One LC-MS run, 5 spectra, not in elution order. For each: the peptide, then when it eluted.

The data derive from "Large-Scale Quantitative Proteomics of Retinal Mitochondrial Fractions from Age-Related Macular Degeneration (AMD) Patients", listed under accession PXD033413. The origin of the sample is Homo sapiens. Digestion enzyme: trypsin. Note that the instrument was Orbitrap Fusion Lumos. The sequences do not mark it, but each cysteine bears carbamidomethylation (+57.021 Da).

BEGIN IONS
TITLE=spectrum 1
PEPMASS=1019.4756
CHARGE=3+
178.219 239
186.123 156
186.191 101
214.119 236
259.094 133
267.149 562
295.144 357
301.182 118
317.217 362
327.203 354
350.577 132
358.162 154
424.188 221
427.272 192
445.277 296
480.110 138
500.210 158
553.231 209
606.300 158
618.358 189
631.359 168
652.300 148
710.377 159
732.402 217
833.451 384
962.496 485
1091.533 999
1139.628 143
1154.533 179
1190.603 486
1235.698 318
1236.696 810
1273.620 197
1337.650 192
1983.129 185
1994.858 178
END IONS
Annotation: 317.217 is y3 +GLK; 445.277 is y4 +Q; 631.359 is y5 +W; 732.402 is y6 +T; 833.451 is y7 +T; 962.496 is y8 +E; 1091.533 is y9 +E; 1190.603 is y10 +V; 1337.650 is y11 +M[Oxidation]; 295.144 is b2 +FF; 424.188 is b3 +E; 553.231 is b4 +E; 652.300 is b5 +V; 267.149 is a2; 186.123 is internal-VN-28; 214.119 is internal-VN; 259.094 is internal-EE; 358.162 is internal-EEV
Top candidate: FFEEVNDPAKNDALEM[Oxidation]VEETTWQGLK (prob. 99%)
tR = 120.2 min

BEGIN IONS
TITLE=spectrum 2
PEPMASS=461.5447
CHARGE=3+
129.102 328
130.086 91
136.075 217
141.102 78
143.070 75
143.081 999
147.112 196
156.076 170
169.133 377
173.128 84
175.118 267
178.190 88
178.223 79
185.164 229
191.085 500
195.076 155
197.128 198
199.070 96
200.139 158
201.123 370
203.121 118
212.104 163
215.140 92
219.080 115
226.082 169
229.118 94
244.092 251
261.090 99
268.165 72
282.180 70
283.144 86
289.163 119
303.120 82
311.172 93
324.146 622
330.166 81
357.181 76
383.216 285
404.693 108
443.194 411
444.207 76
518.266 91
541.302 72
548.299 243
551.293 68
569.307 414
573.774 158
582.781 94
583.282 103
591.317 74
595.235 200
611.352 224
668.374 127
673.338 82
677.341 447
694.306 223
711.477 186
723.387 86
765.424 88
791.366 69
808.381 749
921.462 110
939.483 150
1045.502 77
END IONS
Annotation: 175.118 is y1 +R; 548.299 is y4 +MNK; 677.341 is y5 +E; 808.381 is y6 +M; 404.693 is y6^2; 921.462 is y7 +I; 518.266 is y8^2 +N; 582.781 is y9^2 +E; 219.080 is b2 +SM; 330.166 is y5-18^2; 791.366 is y6-17; 573.774 is y9-18^2; 191.085 is a2; 583.282 is y9^2 iso1
Top candidate: SMENIMEMNKR (prob. 99%)
tR = 40.3 min

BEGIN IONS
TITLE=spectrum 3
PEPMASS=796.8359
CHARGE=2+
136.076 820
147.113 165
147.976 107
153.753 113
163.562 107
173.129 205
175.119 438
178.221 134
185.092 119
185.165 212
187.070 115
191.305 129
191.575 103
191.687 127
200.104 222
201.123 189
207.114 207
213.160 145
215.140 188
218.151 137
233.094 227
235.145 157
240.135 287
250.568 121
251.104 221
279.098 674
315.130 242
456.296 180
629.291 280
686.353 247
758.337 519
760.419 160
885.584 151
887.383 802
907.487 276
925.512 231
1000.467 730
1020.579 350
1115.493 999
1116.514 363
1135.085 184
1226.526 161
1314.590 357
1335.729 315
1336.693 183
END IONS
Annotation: 175.119 is y1 +R; 629.291 is y4 +FCF; 758.337 is y5 +E; 887.383 is y6 +E; 1000.467 is y7 +L; 1115.493 is y8 +D; 1314.590 is y10 +AQ; 279.098 is b2 +YD; 1226.526 is y9-17; 251.104 is a2; 200.104 is internal-AQ; 315.130 is internal-DAQ; 136.076 is imm(Y)
Top candidate: YDAQDLEEFCFR (prob. 99%)
tR = 94.3 min

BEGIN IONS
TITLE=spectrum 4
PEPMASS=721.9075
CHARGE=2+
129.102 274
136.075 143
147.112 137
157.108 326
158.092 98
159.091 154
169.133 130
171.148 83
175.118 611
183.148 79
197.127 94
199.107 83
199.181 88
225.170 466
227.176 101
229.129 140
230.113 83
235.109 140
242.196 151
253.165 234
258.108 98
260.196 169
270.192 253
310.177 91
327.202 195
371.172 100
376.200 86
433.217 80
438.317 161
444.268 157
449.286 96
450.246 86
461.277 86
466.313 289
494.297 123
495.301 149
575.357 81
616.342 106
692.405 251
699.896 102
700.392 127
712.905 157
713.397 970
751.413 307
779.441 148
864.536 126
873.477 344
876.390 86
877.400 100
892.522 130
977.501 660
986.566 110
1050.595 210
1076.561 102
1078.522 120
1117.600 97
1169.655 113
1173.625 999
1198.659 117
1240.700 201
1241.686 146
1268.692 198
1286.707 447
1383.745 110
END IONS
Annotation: 175.118 is y1 +R; 450.246 is y4 +GFA; 751.413 is y7 +SIT; 977.501 is y9 +PE; 1076.561 is y10 +V; 1173.625 is y11 +P; 1286.707 is y12 +L; 270.192 is b2 +RL; 466.313 is b4 +PV; 692.405 is b6 +PE; 779.441 is b7 +S; 892.522 is b8 +I; 1050.595 is b10 +TG; 1268.692 is b12 +FA; 157.108 is y1-18; 158.092 is y1-17; 229.129 is y2-17; 376.200 is y3-17; 433.217 is y4-17; 253.165 is b2-17; 449.286 is b4-17; 242.196 is a2; 438.317 is a4; 1240.700 is a12; 712.905 is prec-18^2; 713.397 is prec-17^2; 169.133 is internal-PV-28; 197.127 is internal-PV
Top candidate: RLPVPESITGFAR (prob. 99%)
tR = 75.0 min

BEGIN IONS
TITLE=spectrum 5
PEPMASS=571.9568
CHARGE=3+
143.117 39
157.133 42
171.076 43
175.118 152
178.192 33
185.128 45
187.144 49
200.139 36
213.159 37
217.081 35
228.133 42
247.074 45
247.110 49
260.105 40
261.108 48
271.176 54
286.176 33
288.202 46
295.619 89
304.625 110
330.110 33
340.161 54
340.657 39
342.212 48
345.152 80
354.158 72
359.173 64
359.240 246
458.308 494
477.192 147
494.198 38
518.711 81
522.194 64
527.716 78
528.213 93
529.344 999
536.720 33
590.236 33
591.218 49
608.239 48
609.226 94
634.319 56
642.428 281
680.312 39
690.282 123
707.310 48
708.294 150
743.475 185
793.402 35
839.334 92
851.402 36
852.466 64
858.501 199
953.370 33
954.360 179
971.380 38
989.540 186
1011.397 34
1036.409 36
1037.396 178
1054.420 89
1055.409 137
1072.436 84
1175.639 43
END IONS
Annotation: 175.118 is y1 +R; 288.202 is y2 +L; 359.240 is y3 +A; 458.308 is y4 +V; 529.344 is y5 +A; 642.428 is y6 +L; 743.475 is y7 +T; 858.501 is y8 +D; 989.540 is y9 +M; 1175.639 is y11 +SV; 793.402 is y15^2; 971.380 is b9; 1072.436 is b10 +T; 536.720 is b10^2; 271.176 is y2-17; 342.212 is y3-17; 522.194 is b5-17; 261.108 is b5-18^2; 608.239 is b6-18; 609.226 is b6-17; 304.625 is b6-18^2; 707.310 is b7-18; 708.294 is b7-17; 354.158 is b7-18^2; 839.334 is b8-17; 953.370 is b9-18; 954.360 is b9-17; 477.192 is b9-18^2; 1054.420 is b10-18; 1055.409 is b10-17; 527.716 is b10-18^2; 528.213 is b10-17^2; 157.133 is internal-LA-28; 185.128 is internal-LA; 217.081 is internal-SE; 247.074 is internal-MD; 286.176 is internal-TLA
Top candidate: QSEGHSVMDTLAVALR (prob. 99%)
tR = 89.5 min